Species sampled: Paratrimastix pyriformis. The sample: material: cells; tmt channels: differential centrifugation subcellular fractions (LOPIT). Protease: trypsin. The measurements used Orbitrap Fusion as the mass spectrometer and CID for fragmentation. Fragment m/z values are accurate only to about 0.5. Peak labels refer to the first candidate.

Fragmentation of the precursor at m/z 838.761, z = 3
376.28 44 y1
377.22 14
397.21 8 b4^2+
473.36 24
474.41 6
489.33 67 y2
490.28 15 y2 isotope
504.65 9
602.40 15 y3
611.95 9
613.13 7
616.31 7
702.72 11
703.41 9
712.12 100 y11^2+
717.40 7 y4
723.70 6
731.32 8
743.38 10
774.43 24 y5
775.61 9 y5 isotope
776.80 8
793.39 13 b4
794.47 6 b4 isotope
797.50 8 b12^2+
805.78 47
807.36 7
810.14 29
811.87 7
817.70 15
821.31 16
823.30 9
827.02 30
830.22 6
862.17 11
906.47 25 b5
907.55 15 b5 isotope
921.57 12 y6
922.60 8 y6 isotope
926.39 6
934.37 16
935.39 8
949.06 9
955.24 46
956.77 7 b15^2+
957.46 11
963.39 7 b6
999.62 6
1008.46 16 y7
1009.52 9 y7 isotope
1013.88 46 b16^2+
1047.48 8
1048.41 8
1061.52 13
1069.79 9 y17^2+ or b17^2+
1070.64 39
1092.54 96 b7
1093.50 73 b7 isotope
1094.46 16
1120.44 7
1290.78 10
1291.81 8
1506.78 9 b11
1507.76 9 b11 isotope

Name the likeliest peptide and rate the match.
- (tmt)-FC(cam)QQLGEPTSESM(ox)GDILK(tmt) [99%]

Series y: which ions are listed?
y1, y2, y3, y4, y5, y6, y7 and y11.

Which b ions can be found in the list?
b4, b5, b6, b7, b11, b12, b15 and b16.

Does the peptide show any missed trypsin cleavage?
No.

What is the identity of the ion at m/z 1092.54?
The peak at m/z 1092.54 belongs to b7, i.e. the first 7 residues (FCQQLGE), charge 1+.